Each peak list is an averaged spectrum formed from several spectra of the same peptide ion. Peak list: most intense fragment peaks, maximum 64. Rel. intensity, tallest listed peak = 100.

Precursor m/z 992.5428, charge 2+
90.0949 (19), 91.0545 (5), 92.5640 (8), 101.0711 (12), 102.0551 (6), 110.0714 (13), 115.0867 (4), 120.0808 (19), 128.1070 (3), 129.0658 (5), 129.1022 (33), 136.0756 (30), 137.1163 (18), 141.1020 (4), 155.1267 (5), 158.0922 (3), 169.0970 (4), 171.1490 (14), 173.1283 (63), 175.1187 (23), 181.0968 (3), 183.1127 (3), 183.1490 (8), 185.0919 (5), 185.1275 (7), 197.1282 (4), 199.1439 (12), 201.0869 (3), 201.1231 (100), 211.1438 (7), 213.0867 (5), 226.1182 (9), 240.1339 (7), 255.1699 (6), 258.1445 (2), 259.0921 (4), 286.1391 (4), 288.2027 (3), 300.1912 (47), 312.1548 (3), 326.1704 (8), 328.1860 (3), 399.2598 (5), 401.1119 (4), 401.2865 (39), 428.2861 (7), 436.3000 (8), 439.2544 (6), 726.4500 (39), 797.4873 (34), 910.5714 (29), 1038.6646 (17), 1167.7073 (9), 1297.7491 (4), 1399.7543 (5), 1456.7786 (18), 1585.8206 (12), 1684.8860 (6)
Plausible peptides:
#1 TVVVEGCEEKLAPLDLIR	99%
Molecular formula: C87H150N22O28S
Monoisotopic mass: 1983.0711 Da
Protein match: Putative selenoprotein YdfZ (ydfZ, P64463)
Residues: 46-63
Protein's organism: Escherichia coli
Order not shown by the fragments: T1-V2, C7-E8, P13-D15
Assignments: 175.1187 (y1); 288.2027 (y2); 401.2865 (y3); 726.4500 (y6); 797.4873 (y7); 910.5714 (y8); 1038.6646 (y9); 1167.7073 (y10); 1399.7543 (y12); 1456.7786 (y13); 1585.8206 (y14); 1684.8860 (y15); 201.1231 (b2); 300.1912 (b3); 399.2598 (b4); 158.0922 (y1-NH3); 183.1127 (b2-H2O); 173.1283 (a2); 141.1020 (internal-AP-CO); 169.0970 (internal-AP); 171.1490 (internal-VV-CO); 183.1490 (internal-PL-CO); 185.1275 (internal-LA); 199.1439 (internal-VV); 211.1438 (internal-PL); 240.1339 (internal-EK-H2O); 258.1445 (internal-EK); 259.0921 (internal-EE); 286.1391 (internal-VEG); 326.1704 (internal-PLD); 328.1860 (internal-VVE); 439.2544 (internal-PLDL); 102.0551 (immonium E)

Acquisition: Organism: Escherichia coli. Which fragmentation method? HCD.